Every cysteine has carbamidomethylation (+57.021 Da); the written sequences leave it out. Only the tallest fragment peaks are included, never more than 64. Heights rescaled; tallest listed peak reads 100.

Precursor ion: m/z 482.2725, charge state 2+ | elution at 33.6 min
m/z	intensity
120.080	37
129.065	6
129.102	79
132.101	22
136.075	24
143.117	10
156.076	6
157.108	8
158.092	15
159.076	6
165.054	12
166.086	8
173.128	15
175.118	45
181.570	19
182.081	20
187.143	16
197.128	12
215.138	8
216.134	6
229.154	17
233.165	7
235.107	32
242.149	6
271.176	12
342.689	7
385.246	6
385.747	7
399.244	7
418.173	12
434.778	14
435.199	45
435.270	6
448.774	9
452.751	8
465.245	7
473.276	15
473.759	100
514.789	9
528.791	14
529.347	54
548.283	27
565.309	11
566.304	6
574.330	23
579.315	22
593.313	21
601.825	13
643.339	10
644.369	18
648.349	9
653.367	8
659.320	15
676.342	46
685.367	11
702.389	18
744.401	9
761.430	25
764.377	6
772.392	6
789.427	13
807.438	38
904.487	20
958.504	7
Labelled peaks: 175.118 -> y1 | 529.347 -> y4 | 644.369 -> y5 | 807.438 -> y6 | 435.199 -> b3 | 548.283 -> b4 | 676.342 -> b5 | 789.427 -> b6 | 157.108 -> y1-18 | 158.092 -> y1-17 | 271.176 -> y2-17 | 418.173 -> b3-17 | 659.320 -> b5-17 | 772.392 -> b6-17 | 648.349 -> a5 | 761.430 -> a6 | 473.759 -> p-17^2+ | 242.149 -> internal LQ | 136.075 -> Imm-Y
Putative peptide: RYDLQIR
ID confidence: 99%
Formula: C42H70N14O12; Explained intensity: 45%; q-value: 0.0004; Protein match: Protein-tyrosine kinase 2-beta (PTK2B, Q14289); Position in protein: 128-134; Specificity: one end was not made by the enzyme; Order taken from the database: none

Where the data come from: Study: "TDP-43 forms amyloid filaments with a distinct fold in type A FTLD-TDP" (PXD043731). The sample derives from Homo sapiens. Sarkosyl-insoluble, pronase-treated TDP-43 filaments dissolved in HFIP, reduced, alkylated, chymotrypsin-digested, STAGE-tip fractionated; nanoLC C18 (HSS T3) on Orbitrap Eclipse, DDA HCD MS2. Protein cleavage by chymotrypsin. Spectra were acquired by HCD fragmentation; the instrument was Orbitrap Eclipse.